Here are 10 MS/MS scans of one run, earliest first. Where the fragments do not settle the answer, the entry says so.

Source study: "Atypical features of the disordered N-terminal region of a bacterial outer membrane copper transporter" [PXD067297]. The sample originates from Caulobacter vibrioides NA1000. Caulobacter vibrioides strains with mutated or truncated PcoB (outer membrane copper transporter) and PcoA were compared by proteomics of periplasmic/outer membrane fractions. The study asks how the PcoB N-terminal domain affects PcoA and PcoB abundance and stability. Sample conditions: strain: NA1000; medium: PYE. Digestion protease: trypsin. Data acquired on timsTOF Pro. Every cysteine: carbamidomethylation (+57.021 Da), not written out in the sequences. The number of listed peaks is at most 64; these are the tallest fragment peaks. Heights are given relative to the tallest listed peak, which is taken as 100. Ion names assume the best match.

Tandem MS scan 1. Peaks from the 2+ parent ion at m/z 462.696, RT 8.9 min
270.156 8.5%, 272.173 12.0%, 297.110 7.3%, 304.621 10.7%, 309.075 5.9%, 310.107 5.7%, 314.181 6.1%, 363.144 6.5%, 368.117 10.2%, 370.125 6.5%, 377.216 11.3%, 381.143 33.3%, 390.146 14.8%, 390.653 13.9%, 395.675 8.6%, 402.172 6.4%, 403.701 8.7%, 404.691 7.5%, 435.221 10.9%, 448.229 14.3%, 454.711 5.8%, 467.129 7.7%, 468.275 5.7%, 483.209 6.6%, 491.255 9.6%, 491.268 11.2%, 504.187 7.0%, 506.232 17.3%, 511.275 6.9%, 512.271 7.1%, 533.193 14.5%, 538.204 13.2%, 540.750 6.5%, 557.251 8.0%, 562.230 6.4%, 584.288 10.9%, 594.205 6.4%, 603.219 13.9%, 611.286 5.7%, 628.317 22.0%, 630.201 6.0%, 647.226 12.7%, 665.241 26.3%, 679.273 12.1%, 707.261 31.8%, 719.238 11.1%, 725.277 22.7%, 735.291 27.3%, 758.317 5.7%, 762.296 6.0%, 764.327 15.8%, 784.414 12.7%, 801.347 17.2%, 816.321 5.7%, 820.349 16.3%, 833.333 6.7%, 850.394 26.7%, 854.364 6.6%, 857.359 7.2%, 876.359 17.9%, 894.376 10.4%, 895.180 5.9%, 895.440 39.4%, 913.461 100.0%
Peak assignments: b5-H2O (603.219)
Candidate peptides:
1. MSWTDER - 0.40
2. anything else - 0.60
Probably co-isolated: DIEDERHNTTR, charge 3, m/z 462.55; its peaks: y3 (377.216); y4 (491.255); y5 (628.317); y6 (784.414); y7 (913.461)

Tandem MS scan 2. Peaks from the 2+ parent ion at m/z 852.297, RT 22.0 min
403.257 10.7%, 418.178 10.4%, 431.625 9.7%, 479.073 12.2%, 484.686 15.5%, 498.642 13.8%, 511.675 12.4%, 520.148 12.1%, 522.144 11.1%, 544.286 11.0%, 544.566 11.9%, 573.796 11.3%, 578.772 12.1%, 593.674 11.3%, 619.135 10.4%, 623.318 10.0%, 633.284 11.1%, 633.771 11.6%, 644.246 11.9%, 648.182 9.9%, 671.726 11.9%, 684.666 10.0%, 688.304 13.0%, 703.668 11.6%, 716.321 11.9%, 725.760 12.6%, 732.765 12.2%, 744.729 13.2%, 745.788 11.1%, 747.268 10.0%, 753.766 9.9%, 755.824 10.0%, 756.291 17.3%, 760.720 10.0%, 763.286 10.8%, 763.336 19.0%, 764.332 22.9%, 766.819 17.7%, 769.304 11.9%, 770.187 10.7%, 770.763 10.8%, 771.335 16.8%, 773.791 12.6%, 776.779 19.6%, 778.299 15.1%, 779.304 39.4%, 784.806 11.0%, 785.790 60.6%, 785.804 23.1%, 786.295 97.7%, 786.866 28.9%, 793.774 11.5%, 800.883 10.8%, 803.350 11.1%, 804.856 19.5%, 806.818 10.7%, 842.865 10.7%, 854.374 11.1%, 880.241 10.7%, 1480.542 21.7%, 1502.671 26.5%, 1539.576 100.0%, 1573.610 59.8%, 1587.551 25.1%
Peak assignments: nothing assigned
Candidate peptides: none found

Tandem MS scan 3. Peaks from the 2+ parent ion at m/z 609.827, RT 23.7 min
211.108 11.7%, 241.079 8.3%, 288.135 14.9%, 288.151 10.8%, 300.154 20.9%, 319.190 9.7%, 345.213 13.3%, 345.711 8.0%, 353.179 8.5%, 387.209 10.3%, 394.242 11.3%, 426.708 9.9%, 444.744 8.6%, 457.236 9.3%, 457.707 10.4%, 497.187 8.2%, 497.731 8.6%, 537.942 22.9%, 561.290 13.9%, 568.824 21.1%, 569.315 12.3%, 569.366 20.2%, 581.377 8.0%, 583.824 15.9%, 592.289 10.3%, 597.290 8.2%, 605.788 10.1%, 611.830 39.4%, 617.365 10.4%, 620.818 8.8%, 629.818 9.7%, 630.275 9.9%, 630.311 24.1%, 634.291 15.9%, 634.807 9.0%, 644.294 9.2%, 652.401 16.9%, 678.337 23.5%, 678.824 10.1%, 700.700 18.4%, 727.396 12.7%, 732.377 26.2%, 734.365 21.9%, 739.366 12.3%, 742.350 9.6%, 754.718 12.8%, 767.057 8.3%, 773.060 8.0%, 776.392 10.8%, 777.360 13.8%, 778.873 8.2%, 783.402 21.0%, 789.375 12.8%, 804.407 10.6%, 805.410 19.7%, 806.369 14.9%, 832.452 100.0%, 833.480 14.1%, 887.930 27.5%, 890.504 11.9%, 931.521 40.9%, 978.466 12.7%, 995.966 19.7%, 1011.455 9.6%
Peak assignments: b3 (288.135); b4 (387.209); y6 (617.365); y7-H2O (727.396); y8 (832.452); y9 (931.521)
Candidate peptides:
1. GMVVSQNAIATK - 0.50
2. anything else - 0.50

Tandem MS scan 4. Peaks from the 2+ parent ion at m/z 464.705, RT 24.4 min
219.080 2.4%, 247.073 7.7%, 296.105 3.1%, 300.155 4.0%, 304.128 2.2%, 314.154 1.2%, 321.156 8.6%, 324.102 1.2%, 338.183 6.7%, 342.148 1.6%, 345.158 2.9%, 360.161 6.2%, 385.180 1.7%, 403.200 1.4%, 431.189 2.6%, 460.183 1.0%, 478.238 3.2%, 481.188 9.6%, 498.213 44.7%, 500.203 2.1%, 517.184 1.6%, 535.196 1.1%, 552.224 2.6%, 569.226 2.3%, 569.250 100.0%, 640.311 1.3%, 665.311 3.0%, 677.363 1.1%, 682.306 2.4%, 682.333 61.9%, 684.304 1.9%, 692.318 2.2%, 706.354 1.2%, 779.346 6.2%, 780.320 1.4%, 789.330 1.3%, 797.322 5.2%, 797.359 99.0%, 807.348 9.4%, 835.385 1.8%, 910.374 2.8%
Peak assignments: nothing assigned
Candidate peptides: no peptide assigned

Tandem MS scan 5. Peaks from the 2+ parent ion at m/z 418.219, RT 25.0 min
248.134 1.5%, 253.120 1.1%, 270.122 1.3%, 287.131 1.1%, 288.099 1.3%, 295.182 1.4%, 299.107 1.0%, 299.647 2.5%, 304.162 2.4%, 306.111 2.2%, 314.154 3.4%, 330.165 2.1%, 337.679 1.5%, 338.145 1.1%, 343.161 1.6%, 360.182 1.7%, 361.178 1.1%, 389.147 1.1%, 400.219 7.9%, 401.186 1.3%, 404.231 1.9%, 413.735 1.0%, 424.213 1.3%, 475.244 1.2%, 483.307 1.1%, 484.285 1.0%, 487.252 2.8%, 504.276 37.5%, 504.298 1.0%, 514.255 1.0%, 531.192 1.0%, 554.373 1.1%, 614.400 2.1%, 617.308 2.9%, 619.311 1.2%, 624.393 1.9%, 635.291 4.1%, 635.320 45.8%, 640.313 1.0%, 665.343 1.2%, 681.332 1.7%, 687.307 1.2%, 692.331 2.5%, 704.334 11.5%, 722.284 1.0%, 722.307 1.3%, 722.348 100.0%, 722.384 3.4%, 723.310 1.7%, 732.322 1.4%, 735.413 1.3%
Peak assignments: y2-NH3 (287.131); internal SMS-H2O (288.099); y2 (304.162); internal SMS (306.111); b3-H2O (314.154); internal SLE (330.165); y3-NH3 (400.219); b4-H2O (401.186); y4-NH3 (487.252); y4 (504.276); y5-H2O (617.308); y5 (635.320); y6-H2O (704.334); y6 (722.348)
Candidate peptides:
1. ISMSLER - 0.90
Bond coverage: 4 of 6 | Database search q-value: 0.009 | Protein's organism: Caulobacter vibrioides

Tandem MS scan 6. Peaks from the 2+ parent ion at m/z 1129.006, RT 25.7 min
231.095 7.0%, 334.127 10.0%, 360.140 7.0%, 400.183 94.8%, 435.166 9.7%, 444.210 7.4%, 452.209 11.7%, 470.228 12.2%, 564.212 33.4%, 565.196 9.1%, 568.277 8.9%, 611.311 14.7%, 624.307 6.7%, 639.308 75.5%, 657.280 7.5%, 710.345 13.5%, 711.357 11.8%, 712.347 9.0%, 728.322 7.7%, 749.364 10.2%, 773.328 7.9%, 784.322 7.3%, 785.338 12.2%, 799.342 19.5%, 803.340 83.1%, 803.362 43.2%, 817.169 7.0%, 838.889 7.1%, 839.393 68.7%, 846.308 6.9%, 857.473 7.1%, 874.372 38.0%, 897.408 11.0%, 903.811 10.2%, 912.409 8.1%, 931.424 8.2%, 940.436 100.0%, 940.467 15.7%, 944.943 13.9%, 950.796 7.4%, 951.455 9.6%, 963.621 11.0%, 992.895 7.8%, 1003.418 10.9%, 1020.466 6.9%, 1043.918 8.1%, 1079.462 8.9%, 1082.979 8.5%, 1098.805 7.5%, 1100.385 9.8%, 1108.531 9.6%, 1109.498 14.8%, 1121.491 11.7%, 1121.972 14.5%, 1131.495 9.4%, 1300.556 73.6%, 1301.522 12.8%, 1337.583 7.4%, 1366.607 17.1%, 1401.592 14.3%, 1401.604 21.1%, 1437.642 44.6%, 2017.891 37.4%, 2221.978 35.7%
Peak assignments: nothing assigned
Candidate peptides: unassigned

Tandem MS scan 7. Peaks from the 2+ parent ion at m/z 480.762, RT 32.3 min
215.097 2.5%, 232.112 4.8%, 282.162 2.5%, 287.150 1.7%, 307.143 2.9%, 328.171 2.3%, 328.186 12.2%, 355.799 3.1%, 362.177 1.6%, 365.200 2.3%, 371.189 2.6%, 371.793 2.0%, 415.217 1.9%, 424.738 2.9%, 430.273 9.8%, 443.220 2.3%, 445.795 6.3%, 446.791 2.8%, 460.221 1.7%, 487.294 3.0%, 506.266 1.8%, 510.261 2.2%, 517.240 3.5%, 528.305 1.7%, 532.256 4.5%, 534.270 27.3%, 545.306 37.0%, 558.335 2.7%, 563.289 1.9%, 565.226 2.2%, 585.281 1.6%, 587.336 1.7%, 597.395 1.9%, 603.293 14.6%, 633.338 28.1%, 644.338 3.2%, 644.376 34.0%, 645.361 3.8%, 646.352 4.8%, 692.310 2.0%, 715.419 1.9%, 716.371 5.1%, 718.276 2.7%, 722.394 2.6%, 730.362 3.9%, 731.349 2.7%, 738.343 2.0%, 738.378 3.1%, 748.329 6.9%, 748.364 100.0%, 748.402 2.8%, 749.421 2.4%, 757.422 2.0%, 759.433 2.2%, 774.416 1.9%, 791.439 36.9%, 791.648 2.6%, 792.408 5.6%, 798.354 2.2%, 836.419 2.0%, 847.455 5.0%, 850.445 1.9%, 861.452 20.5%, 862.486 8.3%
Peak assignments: b3 (328.186); y4-NH3 (517.240); y4 (534.270); y5 (633.338); y6 (748.364); y7 (861.452)
Candidate peptides:
1. VLDVVEMR - 0.80
2. anything else - 0.20

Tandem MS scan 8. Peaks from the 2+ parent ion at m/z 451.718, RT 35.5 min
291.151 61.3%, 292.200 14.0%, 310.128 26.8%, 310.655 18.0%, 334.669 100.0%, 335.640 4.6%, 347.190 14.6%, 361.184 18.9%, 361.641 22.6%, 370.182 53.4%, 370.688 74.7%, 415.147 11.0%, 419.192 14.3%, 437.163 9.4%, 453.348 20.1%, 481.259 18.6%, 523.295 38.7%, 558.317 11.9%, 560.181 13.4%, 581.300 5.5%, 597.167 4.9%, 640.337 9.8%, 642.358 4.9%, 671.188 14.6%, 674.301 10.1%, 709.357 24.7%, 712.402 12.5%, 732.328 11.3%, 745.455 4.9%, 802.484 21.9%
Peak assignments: nothing assigned
Candidate peptides: none found

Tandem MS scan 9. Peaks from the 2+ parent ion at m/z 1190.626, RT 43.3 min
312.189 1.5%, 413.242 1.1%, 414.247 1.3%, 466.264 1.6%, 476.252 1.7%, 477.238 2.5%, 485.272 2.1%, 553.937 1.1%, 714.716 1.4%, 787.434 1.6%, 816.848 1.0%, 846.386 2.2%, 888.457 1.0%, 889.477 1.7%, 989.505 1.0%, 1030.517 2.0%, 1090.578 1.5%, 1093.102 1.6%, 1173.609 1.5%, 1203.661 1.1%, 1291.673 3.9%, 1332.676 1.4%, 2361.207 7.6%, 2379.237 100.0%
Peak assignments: nothing assigned
Candidate peptides: unassigned
Seems to contain ions of: TPITAFNTTTGAITTTPTISDVR, charge 2, m/z 1190.12; its peaks: b3 (312.189); b4 (413.242); y7 (787.434); y10 (1090.578); y11 (1203.661)

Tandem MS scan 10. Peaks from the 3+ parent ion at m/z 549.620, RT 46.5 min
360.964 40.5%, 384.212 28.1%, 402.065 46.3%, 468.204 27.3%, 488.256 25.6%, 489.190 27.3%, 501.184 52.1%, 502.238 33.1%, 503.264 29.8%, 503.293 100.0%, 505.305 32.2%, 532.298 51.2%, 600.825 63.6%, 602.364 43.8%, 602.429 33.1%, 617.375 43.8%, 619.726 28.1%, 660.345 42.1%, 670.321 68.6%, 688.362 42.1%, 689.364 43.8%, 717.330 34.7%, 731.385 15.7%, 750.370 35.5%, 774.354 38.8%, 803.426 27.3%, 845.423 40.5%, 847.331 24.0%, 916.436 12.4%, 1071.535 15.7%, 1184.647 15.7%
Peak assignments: nothing assigned
Candidate peptides: no peptide assigned